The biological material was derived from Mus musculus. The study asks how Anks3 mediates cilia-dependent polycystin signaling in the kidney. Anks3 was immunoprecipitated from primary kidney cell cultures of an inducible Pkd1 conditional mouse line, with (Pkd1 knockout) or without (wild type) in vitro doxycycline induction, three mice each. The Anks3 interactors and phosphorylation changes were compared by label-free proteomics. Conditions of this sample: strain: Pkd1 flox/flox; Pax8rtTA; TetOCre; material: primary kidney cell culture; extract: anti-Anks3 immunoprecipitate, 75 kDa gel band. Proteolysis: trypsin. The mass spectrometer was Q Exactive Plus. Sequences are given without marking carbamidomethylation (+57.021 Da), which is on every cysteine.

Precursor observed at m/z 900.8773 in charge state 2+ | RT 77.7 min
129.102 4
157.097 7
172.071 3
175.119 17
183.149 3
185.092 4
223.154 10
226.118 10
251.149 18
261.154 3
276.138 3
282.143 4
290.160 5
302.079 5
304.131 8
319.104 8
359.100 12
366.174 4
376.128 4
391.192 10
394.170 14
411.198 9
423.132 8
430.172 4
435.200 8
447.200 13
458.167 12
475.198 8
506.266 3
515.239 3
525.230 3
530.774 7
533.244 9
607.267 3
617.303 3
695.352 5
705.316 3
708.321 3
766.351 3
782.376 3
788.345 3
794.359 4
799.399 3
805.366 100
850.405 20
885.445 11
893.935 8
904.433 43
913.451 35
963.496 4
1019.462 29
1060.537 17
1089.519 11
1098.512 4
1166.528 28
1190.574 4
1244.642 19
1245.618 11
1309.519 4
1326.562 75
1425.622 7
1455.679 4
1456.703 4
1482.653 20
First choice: GNM(ox)GVCFDVPTSESER
Certainty: confident
Molecular formula: C72H113N21O29S2; Theoretical neutral mass: 1799.7454 Da; Bond coverage: 12 of 15; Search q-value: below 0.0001; Protein match: ATP-dependent RNA helicase DDX50 (Ddx50, Q99MJ9); Protein positions: 625-640; Measured neutral mass: 1799.740 Da
Peaks accounted for: 129.102: internal-GV-CO; 157.097: internal-GV; 172.071: b2; 175.119: y1; 302.079: b3-NH3; 304.131: internal-M(ox)GV; 319.104: b3; 359.100: b4-NH3; 376.128: b4; 391.192: y3; 411.198: b5-CH4SO; 423.132: internal-CFD; 447.200: a5; 458.167: b5-NH3; 475.198: b5; 607.267: y5; 708.321: y6; 788.345: y7-NH3; 805.366: y7; 904.433: y8; 1019.462: y9; 1166.528: y10; 1309.519: y11-NH3; 1326.562: y11; 1425.622: y12; 1482.653: y13